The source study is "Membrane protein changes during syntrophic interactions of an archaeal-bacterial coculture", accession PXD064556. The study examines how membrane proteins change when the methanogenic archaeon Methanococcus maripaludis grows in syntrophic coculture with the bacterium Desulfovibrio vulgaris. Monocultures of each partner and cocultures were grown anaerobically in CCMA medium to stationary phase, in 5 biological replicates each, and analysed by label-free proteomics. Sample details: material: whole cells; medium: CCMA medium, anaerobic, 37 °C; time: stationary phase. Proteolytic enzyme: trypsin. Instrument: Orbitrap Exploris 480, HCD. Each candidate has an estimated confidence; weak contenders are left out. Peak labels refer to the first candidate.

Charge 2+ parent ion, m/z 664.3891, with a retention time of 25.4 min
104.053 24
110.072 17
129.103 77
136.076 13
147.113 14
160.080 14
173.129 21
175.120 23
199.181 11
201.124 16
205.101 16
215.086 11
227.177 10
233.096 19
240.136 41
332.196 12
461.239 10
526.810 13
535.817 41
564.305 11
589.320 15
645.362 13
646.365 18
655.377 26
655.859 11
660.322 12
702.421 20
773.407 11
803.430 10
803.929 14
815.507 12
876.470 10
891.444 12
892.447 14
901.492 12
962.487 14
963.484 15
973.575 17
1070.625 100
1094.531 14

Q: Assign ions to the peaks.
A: y1 (175.120), LL-28 internal (199.181), LL internal (227.177), b2-18 (240.136), y10-18^2+ (526.810), y10^2+ (535.817), precursor-18^2+ (655.377), y6 (702.421), y7 (815.507), y9 (973.575), y10 (1070.625)

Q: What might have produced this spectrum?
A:
* EKPGTLLATIER 0.99